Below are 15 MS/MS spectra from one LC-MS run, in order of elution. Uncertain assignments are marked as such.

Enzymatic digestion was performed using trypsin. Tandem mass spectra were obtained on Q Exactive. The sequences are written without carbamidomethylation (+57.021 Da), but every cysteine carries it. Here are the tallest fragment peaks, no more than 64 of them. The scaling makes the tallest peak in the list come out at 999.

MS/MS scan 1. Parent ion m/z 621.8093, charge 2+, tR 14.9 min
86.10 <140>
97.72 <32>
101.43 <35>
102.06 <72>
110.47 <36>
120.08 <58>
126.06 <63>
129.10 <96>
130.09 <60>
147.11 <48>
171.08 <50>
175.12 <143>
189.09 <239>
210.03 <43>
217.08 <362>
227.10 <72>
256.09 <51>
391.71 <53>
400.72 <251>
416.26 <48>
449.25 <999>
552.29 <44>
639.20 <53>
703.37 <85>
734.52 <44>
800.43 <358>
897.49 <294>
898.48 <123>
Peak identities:
* 86.10 = L/I immonium
* 102.06 = E immonium
* 175.12 = y(1)
* 189.09 = a(2)
* 217.08 = b(2)
* 227.10 = int. EP
* 391.71 = y(7)-H2O 2+
* 400.72 = y(7) 2+
* 416.26 = y(3)
* 449.25 = y(8) 2+
* 703.37 = y(6)
* 800.43 = y(7)
* 897.49 = y(8)
Sequence: SEEPPGTELQR
Reliability: 99%
Calculated mass: 1241.5888 Da
Matched intensity: 79%

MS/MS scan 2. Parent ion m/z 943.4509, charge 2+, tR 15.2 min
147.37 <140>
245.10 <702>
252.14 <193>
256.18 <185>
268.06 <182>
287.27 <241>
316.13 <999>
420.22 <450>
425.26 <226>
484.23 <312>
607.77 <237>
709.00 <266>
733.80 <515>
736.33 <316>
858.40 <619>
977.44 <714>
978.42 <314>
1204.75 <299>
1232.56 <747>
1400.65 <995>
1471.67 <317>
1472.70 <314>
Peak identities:
* 245.10 = int. PM[Oxidation]
* 316.13 = int. PM[Oxidation]A
* 420.22 = y(4)
* 484.23 = int. PM[Oxidation]APA
* 607.77 = y(13)-H2O 2+
* 736.33 = y(7)
* 858.40 = y(18) 2+
* 977.44 = y(10)
* 1232.56 = y(13)
* 1400.65 = y(15)
* 1471.67 = y(16)
Sequence: AVPM[Oxidation]APAPASPGSSNDSSAR
Reliability: 90%
Calculated mass: 1884.8636 Da
Matched intensity: 69%

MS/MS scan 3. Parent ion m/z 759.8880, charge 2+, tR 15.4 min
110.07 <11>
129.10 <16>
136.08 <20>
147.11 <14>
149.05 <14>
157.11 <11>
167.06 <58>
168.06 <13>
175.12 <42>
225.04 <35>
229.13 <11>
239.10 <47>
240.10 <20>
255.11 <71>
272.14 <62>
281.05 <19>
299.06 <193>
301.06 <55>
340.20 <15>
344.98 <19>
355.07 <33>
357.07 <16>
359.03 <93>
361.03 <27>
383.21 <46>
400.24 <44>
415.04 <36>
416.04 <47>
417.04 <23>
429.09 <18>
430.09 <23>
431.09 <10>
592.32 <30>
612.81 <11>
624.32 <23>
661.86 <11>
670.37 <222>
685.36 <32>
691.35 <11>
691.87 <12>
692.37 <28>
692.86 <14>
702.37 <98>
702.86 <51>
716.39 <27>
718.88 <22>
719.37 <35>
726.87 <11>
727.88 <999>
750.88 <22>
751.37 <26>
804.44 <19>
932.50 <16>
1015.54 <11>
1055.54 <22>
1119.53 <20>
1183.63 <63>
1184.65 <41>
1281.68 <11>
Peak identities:
* 136.08 = Y immonium
* 157.11 = y(1)-H2O
* 175.12 = y(1)
* 229.13 = y(2)-NH3
* 255.11 = b(2)-NH3
* 272.14 = b(2)
* 383.21 = y(4)-NH3
* 400.24 = y(4)
* 592.32 = y(11)-CH4SO 2+
* 624.32 = y(11) 2+
* 670.37 = y(12)-CH4SO 2+
* 691.35 = y(6)
* 702.37 = y(12) 2+
* 727.88 = precursor-CH4SO 2+
* 750.88 = precursor-H2O 2+
* 751.37 = precursor-NH3 2+
* 804.44 = y(7)
* 932.50 = y(8)
* 1015.54 = y(9)-CH4SO
* 1055.54 = b(9)-CH4SO
* 1119.53 = b(9)
* 1183.63 = y(11)-CH4SO
Sequence: DRPAM[Oxidation]QLYQPGAR
Reliability: 99%
Calculated mass: 1517.7409 Da
Matched intensity: 62%

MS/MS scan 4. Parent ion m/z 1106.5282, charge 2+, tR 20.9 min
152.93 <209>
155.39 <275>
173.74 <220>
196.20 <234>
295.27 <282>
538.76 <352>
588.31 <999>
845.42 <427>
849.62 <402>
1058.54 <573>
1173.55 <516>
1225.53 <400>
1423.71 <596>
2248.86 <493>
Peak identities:
* 588.31 = y(6)
* 845.42 = y(9)
* 1173.55 = y(13)
* 1225.53 = b(12)
* 1423.71 = y(15)
Sequence: SEQSNGSVLHDAAAAADSPAGTR
Reliability: 60%

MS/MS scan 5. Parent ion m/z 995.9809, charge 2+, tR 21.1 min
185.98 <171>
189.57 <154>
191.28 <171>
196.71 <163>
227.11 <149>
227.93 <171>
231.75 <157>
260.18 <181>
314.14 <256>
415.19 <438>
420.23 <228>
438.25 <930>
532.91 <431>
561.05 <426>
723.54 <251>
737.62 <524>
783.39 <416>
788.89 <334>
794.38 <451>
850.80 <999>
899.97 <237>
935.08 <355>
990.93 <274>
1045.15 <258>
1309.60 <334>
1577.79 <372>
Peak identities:
* 314.14 = int. PTD
* 415.19 = b(4)
* 420.23 = y(4)-H2O
* 438.25 = y(4)
* 788.89 = y(16) 2+
* 794.38 = y(8)
* 1309.60 = y(13)
Sequence: TPTDPGLDSALEPSGDPHGK
Reliability: 60%

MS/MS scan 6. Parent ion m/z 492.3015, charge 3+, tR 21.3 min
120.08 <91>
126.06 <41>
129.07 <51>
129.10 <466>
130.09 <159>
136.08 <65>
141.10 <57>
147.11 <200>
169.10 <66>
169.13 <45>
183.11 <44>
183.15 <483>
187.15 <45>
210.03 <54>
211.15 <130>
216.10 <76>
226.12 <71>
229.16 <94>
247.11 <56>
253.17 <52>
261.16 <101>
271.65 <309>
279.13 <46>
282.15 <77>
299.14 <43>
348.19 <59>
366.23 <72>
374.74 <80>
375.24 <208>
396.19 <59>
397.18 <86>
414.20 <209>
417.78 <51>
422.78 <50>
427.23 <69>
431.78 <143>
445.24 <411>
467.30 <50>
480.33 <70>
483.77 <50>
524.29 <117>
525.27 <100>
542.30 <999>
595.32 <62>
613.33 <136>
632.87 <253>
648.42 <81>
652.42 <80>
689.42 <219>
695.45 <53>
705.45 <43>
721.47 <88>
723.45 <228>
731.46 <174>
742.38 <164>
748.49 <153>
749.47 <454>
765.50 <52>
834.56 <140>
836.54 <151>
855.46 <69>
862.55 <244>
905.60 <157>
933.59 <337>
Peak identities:
* 129.10 = y(1)-H2O
* 130.09 = y(1)-NH3
* 141.10 = int. PA-CO
* 147.11 = y(1)
* 169.10 = int. PA
* 183.15 = a(2)
* 211.15 = b(2)
* 261.16 = y(2)
* 271.65 = y(5) 2+
* 282.15 = int. PPS
* 299.14 = int. PSN
* 348.19 = y(3)
* 366.23 = b(7)-H2O 2+
* 375.24 = b(7) 2+
* 396.19 = int. PPSN
* 422.78 = b(8)-H2O 2+
* 427.23 = y(4)-H2O
* 431.78 = b(8) 2+
* 445.24 = y(4)
* 467.30 = b(9) 2+
* 480.33 = b(4)
* 524.29 = y(5)-H2O
* 525.27 = y(5)-NH3
* 542.30 = y(5)
* 595.32 = y(6)-H2O
* 613.33 = y(6)
* 632.87 = y(12) 2+
* 648.42 = b(6)
* 689.42 = y(13) 2+
* 731.46 = b(7)-H2O
* 749.47 = b(7)
* 834.56 = a(8)
* 862.55 = b(8)
* 905.60 = a(9)
* 933.59 = b(9)
Sequence: PIIRPATLAPPSNK
Reliability: 90%
Calculated mass: 1473.8667 Da
Matched intensity: 74%

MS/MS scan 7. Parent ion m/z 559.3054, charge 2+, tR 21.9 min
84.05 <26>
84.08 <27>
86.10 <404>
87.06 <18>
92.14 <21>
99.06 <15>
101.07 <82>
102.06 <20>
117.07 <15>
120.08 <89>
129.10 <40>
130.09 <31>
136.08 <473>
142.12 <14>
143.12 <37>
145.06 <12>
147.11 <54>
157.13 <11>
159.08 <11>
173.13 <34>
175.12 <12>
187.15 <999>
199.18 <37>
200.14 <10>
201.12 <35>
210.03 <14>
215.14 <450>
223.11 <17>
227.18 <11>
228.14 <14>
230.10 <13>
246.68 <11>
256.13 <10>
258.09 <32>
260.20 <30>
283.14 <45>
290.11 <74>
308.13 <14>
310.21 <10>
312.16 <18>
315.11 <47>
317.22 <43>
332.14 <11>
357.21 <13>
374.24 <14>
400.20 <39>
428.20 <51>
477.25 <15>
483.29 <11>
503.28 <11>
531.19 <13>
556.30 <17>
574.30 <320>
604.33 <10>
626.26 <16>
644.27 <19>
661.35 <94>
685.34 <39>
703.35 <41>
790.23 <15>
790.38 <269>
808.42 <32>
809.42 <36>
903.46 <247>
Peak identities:
* 84.05 = E-H2O immonium
* 84.08 = K-NH3 immonium
* 86.10 = L/I immonium
* 102.06 = E immonium
* 129.10 = y(1)-H2O
* 130.09 = y(1)-NH3
* 147.11 = y(1)
* 173.13 = int. IS-CO
* 187.15 = a(2)
* 199.18 = int. LI-CO
* 201.12 = int. IS
* 215.14 = b(2)
* 227.18 = int. LI
* 230.10 = int. PC-CO
* 258.09 = int. PC
* 260.20 = y(2)
* 310.21 = b(3)-H2O
* 315.11 = int. PCG
* 317.22 = y(3)
* 428.20 = int. PCGI
* 477.25 = y(4)
* 574.30 = y(5)
* 685.34 = y(6)-H2O
* 703.35 = y(6)
* 790.38 = y(7)
* 903.46 = y(8)
Sequence: TLISEPCGIK
Reliability: 99%
Calculated mass: 1116.5849 Da
Matched intensity: 71%
Looks chimeric with: GSYFGTENLK/2 at m/z 558.28, with b(2) 145.06, b(3) 308.13, y(3) 374.24, y(5) 604.33, y(6) 661.35

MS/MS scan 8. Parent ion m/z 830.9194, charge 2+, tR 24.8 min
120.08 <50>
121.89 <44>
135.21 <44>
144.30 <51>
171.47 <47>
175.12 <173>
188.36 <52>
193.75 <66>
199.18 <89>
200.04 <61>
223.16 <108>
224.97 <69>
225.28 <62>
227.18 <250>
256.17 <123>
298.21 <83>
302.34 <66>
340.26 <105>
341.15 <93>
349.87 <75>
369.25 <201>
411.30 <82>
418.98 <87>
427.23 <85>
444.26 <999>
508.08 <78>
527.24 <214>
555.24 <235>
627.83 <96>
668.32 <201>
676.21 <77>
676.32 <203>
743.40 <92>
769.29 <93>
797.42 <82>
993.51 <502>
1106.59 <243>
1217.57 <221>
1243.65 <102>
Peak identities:
* 175.12 = y(1)
* 427.23 = y(4)-NH3
* 444.26 = y(4)
* 527.24 = a(5)
* 555.24 = b(5)
* 668.32 = b(6)
* 993.51 = y(9)
* 1106.59 = y(10)
* 1217.57 = b(11)
* 1243.65 = y(11)
Sequence: VSCAHIYSALDPTAR
Reliability: 90%
Calculated mass: 1659.8039 Da
Matched intensity: 53%

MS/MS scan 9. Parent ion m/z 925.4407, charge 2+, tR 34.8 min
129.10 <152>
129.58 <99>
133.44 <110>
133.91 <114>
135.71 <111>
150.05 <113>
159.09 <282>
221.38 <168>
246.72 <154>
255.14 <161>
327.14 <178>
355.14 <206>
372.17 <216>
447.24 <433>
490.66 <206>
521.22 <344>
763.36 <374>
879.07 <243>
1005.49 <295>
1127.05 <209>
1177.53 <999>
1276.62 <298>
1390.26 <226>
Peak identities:
* 129.10 = y(1)-H2O
* 159.09 = W immonium
* 355.14 = b(3)-NH3
* 372.17 = b(3)
* 447.24 = y(3)
* 763.36 = y(6)
* 1005.49 = y(8)
* 1177.53 = y(10)
* 1276.62 = y(11)
Sequence: QGWTTVGDLEGCVHYK
Reliability: 90%
Calculated mass: 1848.8465 Da
Matched intensity: 57%

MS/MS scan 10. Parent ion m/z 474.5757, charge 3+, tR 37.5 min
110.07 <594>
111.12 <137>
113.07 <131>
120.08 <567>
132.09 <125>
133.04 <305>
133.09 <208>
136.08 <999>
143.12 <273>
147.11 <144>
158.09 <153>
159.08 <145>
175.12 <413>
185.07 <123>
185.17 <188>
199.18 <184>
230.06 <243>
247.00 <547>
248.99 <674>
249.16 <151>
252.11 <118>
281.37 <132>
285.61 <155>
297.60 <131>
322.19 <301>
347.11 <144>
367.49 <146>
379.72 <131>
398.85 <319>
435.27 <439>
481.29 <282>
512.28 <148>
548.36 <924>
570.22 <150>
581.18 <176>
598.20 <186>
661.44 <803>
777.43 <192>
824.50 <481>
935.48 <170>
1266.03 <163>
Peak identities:
* 110.07 = H immonium
* 120.08 = F immonium
* 133.04 = a(1)
* 136.08 = Y immonium
* 158.09 = y(1)-NH3
* 175.12 = y(1)
* 252.11 = int. NH
* 322.19 = y(2)
* 347.11 = b(3)
* 435.27 = y(3)
* 481.29 = y(7) 2+
* 548.36 = y(4)
* 581.18 = b(5)-NH3
* 598.20 = b(5)
* 661.44 = y(5)
* 824.50 = y(6)
Sequence: CDANHYIILFR
Reliability: 99%
Calculated mass: 1420.6922 Da
Matched intensity: 57%

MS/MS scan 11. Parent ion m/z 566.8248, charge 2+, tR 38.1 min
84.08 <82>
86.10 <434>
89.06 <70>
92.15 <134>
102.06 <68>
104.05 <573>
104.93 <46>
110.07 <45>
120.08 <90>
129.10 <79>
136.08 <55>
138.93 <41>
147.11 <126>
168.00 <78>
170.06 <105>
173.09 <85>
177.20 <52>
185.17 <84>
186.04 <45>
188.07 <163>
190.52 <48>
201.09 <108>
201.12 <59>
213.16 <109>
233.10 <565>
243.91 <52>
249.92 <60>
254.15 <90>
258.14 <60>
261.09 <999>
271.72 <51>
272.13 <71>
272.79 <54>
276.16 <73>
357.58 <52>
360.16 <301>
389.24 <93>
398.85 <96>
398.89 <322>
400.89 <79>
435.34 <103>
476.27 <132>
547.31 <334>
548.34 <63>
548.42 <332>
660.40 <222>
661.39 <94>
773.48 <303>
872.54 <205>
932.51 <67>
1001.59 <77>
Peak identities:
* 84.08 = K-NH3 immonium
* 86.10 = L/I immonium
* 102.06 = E immonium
* 104.05 = M immonium
* 129.10 = y(1)-H2O
* 147.11 = y(1)
* 185.17 = int. VL-CO
* 201.12 = int. SL
* 213.16 = int. VL
* 233.10 = a(2)
* 258.14 = y(2)-H2O
* 261.09 = b(2)
* 276.16 = y(2)
* 360.16 = b(3)
* 389.24 = y(3)
* 476.27 = y(4)
* 547.31 = y(5)
* 660.40 = y(6)
* 773.48 = y(7)
* 872.54 = y(8)
* 1001.59 = y(9)
Sequence: MEVLIASLEK
Reliability: 99%
Calculated mass: 1131.6209 Da
Matched intensity: 64%

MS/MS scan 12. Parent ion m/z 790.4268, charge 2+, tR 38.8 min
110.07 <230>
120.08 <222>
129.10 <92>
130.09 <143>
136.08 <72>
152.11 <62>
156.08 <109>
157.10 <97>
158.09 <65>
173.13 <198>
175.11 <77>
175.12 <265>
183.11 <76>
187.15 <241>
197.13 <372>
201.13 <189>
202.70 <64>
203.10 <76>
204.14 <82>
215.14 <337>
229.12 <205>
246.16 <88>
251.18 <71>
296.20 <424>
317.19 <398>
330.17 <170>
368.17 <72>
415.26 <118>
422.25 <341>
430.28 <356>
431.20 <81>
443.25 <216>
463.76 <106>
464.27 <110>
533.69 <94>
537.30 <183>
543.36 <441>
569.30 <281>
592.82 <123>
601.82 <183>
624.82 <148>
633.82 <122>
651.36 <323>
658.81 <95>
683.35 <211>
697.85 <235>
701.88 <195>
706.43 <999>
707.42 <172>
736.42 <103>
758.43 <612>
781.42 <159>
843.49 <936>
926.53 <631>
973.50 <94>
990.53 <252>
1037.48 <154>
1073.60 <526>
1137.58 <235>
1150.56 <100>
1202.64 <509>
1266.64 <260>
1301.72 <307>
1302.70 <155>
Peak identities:
* 110.07 = H immonium
* 120.08 = F immonium
* 136.08 = Y immonium
* 158.09 = y(1)-NH3
* 173.13 = int. TV-CO
* 175.12 = y(1)
* 183.11 = int. TV-H2O
* 187.15 = a(2)
* 197.13 = b(2)-H2O
* 201.13 = int. TV
* 215.14 = b(2)
* 229.12 = int. VE
* 246.16 = y(2)
* 296.20 = b(3)-H2O
* 317.19 = y(3)
* 330.17 = int. TVE
* 415.26 = a(4)
* 422.25 = y(7) 2+
* 430.28 = y(4)
* 443.25 = b(4)
* 537.30 = y(9)-CH4SO 2+
* 543.36 = y(5)
* 569.30 = y(9) 2+
* 601.82 = y(10)-CH4SO 2+
* 624.82 = y(10)-H2O 2+
* 633.82 = y(10) 2+
* 651.36 = y(11)-CH4SO 2+
* 683.35 = y(11) 2+
* 706.43 = y(6)
* 758.43 = precursor-CH4SO 2+
* 781.42 = precursor-H2O 2+
* 843.49 = y(7)
* 926.53 = y(8)-CH4SO
* 973.50 = y(8)-NH3
* 990.53 = y(8)
* 1037.48 = b(8)
* 1073.60 = y(9)-CH4SO
* 1137.58 = y(9)
* 1150.56 = b(9)
* 1202.64 = y(10)-CH4SO
* 1266.64 = y(10)
Sequence: LTVEFM[Oxidation]HYIIAAR
Reliability: 99%
Calculated mass: 1578.8228 Da
Matched intensity: 81%

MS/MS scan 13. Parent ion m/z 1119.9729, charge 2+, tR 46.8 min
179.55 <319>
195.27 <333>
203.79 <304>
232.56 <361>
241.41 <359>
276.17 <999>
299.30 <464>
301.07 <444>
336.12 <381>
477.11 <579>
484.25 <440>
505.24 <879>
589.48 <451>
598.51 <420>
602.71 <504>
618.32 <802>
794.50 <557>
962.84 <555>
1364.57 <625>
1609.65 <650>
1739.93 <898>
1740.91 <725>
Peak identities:
* 276.17 = y(2)
* 505.24 = y(4)
* 618.32 = y(5)
Sequence: EEGSDIEDEDMEELLNDTR
Reliability: 60%

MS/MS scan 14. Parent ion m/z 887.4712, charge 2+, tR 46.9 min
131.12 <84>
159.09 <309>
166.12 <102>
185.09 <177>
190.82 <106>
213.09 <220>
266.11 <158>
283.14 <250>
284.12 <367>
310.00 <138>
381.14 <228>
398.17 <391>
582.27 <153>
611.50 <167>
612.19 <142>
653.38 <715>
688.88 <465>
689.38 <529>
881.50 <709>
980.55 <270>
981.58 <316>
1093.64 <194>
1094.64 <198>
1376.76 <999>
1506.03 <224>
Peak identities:
* 185.09 = a(2)
* 213.09 = b(2)
* 266.11 = b(3)-H2O
* 283.14 = int. PAN
* 284.12 = b(3)
* 381.14 = b(4)-NH3
* 398.17 = b(4)
* 653.38 = y(5)
* 688.88 = y(12) 2+
* 689.38 = y(12) 2+ 13C
* 881.50 = y(7)
* 980.55 = y(8)
* 1093.64 = y(9)
* 1094.64 = y(9) 13C
* 1376.76 = y(12)
Sequence: DPANPGELVLDHIVER
Reliability: 90%
Calculated mass: 1772.9057 Da
Matched intensity: 77%

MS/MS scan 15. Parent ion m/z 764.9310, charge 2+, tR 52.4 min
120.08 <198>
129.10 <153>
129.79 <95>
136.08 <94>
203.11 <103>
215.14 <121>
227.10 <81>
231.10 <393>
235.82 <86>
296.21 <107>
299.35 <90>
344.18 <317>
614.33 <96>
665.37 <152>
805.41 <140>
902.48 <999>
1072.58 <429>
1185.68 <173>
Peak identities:
* 120.08 = F immonium
* 203.11 = a(2)
* 227.10 = int. PE
* 231.10 = b(2)
* 344.18 = b(3)
* 805.41 = y(7)
* 902.48 = y(8)
* 1072.58 = y(10)
* 1185.68 = y(11)
Sequence: TELIGLPPEFSIGR
Reliability: 90%
Calculated mass: 1527.8297 Da
Matched intensity: 74%